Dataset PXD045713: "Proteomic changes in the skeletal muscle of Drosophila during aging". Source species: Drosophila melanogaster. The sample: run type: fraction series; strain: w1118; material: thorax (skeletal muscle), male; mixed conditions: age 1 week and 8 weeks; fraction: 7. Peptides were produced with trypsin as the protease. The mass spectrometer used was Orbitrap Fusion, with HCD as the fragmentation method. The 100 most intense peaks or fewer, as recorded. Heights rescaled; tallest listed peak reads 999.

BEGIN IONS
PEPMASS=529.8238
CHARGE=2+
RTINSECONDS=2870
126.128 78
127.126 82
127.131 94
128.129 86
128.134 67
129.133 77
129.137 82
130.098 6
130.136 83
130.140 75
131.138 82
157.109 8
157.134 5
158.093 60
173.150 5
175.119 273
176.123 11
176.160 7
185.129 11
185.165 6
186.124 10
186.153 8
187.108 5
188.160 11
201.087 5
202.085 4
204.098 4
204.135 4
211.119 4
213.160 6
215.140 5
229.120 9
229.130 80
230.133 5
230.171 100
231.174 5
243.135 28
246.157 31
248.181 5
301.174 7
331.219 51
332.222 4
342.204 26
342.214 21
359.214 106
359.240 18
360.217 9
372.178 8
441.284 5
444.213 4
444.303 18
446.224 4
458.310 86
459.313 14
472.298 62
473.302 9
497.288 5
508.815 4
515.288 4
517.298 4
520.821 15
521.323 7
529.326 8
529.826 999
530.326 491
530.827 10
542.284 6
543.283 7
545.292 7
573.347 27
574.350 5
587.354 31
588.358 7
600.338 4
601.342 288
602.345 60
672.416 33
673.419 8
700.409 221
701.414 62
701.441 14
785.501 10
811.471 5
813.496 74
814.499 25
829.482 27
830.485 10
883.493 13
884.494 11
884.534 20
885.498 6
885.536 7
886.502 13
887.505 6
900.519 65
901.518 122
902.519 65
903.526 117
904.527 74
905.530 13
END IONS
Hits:
* (+229.16)-EIEVIAR, 0.99
Elemental formula: C44[13C]4H84N11[15N]O14 | Intensity explained: 86% | Organism: Drosophila melanogaster | Neutral mass: 1057.633 Da | Residues whose order the peaks leave open: none
Marked peaks: reporter ion = 126.128, reporter ion = 127.126, reporter ion = 127.131, reporter ion = 128.129, reporter ion = 128.134, reporter ion = 129.133, reporter ion = 129.137, reporter ion = 130.136, reporter ion = 130.140, reporter ion = 131.138, y1-H2O = 157.109, internal IA-CO = 157.134, y1-NH3 = 158.093, y1 = 175.119, y1 13C = 176.123, internal IA = 185.129, internal VI-CO = 185.165, internal VI = 213.160, internal IE-CO = 215.140, internal EV = 229.120, y2-NH3 = 229.130, y2-NH3 13C = 230.133, whole tag = 230.171, whole tag 13C = 231.174, internal IE = 243.135, y2 = 246.157, a1 = 331.219, a1 13C = 332.222, internal IEV = 342.204, y3-NH3 = 342.214, b1 = 359.214, y3 = 359.240, b1 13C = 360.217, y4-NH3 = 441.284, a2 = 444.303, y4 = 458.310, y4 13C = 459.313, b2 = 472.298, b2 13C = 473.302, precursor-H2O^2+ = 520.821, precursor-H2O^2+ 13C = 521.323, precursor^2+ = 529.826, precursor^2+ 13C = 530.326, precursor^2+ 13C2 = 530.827, a3 = 573.347, a3 13C = 574.350, y5 = 587.354, y5 13C = 588.358, b3 = 601.342, b3 13C = 602.345, a4 = 672.416, a4 13C = 673.419, b4 = 700.409, b4 13C = 701.414, a5 = 785.501, b5 = 813.496, b5 13C = 814.499, b6 = 884.534, b6 13C = 885.536